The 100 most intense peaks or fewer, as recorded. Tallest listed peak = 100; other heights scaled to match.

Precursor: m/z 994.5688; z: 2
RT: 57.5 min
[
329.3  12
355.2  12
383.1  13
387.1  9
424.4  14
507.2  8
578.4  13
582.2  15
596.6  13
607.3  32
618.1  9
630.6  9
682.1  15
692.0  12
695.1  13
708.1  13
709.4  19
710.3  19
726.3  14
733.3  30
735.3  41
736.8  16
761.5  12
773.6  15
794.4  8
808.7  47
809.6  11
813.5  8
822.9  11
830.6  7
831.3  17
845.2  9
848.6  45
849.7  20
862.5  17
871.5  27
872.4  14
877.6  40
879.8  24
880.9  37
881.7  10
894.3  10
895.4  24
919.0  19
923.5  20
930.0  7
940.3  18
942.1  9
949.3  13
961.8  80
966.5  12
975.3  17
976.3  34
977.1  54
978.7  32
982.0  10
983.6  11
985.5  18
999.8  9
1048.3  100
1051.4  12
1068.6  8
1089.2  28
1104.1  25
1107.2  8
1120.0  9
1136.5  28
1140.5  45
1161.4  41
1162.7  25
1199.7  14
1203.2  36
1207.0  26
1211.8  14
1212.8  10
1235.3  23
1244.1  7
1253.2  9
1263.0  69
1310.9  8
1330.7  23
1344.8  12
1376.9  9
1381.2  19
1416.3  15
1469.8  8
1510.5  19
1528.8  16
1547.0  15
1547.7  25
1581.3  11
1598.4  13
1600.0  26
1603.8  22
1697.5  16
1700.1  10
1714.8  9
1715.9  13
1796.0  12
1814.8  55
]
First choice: LNTLGNLTLSILQFADVR, 99%
Modifications: none
Error: +6.4 ppm
Share of listed intensity explained: 35%
Bond coverage: 13 of 17
Precursor neutral mass: 1987.123 Da
Fragment matches: b3 at 329.3 | y5 at 607.3 | b7-NH3 at 709.4 | b7 at 726.3 | y6 at 735.3 | y7-NH3 at 831.3 | y7 at 848.6 | y7+i at 849.7 | y16^2 at 880.9 | b9-NH3 at 923.5 | b9 at 940.3 | y8 at 961.8 | prec-H2O^2 at 985.5 | y9 at 1048.3 | b11 at 1140.5 | y10 at 1161.4 | y11 at 1263.0 | b14 at 1528.8 | y14 at 1547.0 | b15 at 1600.0 | b16 at 1714.8 | b17-H2O at 1796.0

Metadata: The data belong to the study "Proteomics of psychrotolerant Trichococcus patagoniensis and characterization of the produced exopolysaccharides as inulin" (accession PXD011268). The sample material stems from Trichococcus patagoniensis. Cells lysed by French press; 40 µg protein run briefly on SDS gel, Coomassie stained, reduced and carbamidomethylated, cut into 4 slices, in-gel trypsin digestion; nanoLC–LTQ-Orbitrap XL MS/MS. Conditions of this sample: strain: DSM 18806T; material: cells; treatment: growth at 0 °C; extract: French press lysate, in-gel tryptic digest; fraction: gel slice b. Proteolysis: trypsin. MS2 fragmentation method: CID. The fragment scans are low resolution (about ±0.5 m/z).